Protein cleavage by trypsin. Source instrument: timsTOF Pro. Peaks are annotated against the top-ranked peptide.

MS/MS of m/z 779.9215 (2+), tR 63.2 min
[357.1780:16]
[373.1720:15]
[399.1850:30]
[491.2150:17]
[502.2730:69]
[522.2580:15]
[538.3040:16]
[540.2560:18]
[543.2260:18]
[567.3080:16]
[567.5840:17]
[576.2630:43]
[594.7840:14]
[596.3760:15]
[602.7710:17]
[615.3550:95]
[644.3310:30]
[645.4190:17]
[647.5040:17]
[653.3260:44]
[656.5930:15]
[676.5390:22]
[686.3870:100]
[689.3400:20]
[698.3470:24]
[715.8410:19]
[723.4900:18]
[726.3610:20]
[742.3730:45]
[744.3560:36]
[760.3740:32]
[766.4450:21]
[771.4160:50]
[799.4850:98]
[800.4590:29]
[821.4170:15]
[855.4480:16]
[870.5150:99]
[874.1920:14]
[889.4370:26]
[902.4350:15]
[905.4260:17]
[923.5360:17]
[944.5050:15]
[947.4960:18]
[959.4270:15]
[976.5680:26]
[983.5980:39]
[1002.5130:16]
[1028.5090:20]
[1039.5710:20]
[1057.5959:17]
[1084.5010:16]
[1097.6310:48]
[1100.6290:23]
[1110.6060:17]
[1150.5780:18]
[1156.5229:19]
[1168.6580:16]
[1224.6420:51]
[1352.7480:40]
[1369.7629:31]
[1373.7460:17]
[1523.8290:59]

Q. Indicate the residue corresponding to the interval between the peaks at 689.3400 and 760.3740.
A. Here the gap is 71.0340, a match for alanine (A) with its residue mass of 71.0371.

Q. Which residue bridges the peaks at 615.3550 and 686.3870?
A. The interval measures 71.0320 and matches alanine (A), residue mass 71.0371.

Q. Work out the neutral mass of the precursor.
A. 1557.828 Da, calculated as (m/z − 1.00728) × 2.

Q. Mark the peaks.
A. 502.2730: y6, 615.3550: y7, 686.3870: y8, 799.4850: y9, 870.5150: y10, 983.5980: y11, 1097.6310: y12, 1168.6580: y13, 576.2630: b6, 689.3400: b7, 760.3740: b8, 944.5050: b10, 1057.5959: b11, 1352.7480: y15-H2O, 373.1720: b4-H2O, 742.3730: b8-H2O, 855.4480: b9-H2O, 1039.5710: b11-H2O, 1110.6060: b12-H2O, 771.4160: precursor-NH3++

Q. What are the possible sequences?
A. STTTANLALALAAGGAR 99%

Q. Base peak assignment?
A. The ion y8 accounts for m/z 686.3870: the last 8 residues (ALAAGGAR), charge 1+.